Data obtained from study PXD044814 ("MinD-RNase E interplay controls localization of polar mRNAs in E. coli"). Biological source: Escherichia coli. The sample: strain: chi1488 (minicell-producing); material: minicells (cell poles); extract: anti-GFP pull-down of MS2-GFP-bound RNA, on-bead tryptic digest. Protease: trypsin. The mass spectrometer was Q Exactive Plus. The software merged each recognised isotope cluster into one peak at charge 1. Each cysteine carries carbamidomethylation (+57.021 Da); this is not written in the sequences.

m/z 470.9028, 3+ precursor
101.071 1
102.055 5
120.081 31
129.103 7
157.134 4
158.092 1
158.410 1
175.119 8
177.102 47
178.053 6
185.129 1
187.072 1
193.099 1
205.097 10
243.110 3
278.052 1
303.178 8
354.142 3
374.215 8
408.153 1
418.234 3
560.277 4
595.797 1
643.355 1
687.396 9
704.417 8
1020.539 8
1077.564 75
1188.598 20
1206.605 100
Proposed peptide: GFEGGQMPLYRR
Chance of being right: 99%
Mods: none; Calculated mass: 1409.6874 Da; Precursor error: -0.6 ppm; Bonds covered: 6 of 11; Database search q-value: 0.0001; Protein match: Large ribosomal subunit protein uL15 (rplO, P66072); Observed mass: 1409.687 Da; Order not fixed by the main ion series: G1-F2, G5-Q6, P8-R11
Annotated peaks: y10 at 1206.605; y9 at 1077.564; a2 at 177.102; imm. F at 120.081; y10-H2O at 1188.598; b2 at 205.097; y5-NH3 at 687.396; y8 at 1020.539; y5 at 704.417; y1 at 175.119; imm. E at 102.055; y6++ at 418.234; internal GGQ at 243.110; imm. Q at 101.071; internal EG at 187.072; y1-NH3 at 158.092